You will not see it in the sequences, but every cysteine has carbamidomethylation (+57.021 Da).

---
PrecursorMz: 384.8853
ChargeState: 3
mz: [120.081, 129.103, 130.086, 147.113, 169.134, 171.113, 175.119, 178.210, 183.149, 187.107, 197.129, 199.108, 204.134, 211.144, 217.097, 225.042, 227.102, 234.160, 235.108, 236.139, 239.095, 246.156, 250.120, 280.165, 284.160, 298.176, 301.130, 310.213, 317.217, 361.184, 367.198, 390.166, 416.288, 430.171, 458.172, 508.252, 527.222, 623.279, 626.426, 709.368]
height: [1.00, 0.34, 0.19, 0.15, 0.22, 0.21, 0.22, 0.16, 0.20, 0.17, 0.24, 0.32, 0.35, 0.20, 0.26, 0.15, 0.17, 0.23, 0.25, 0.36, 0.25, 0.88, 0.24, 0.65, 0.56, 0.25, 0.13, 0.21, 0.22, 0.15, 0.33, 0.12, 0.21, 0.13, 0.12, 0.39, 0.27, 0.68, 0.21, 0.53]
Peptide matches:
1. PEYHPLVIGK	confident, 99%
PTMs: none
Molecular formula: C55H85N13O14
Precursor error: +0.2 ppm
Explained intensity: 26%
Cleavages seen: 7 of 9
Precursor neutral mass: 1151.634 Da
Termini: one end was not made by the enzyme
Peak labels:
y1: 147.113
y2: 204.134
y3: 317.217
y4: 416.288
y6: 626.426
b2: 227.102
b3: 390.166
b4: 527.222
y1-H2O: 129.103
y1-NH3: 130.086
y2-NH3: 187.107
a2: 199.108
int(PLV): 310.213
int(EYH): 430.171

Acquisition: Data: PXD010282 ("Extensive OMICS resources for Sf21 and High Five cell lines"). The study's record names Spodoptera frugiperda and Trichoplusia ni. Recorded for this sample: strain: High Five; material: cells; extract: tryptic peptides, high pH reversed-phase prefractionated; method: MaxQuant Andromeda peak list, HCD FTMS. Peptides were generated by digestion with trypsin. Fragments with a clear isotope pattern were recalculated as singly charged ions.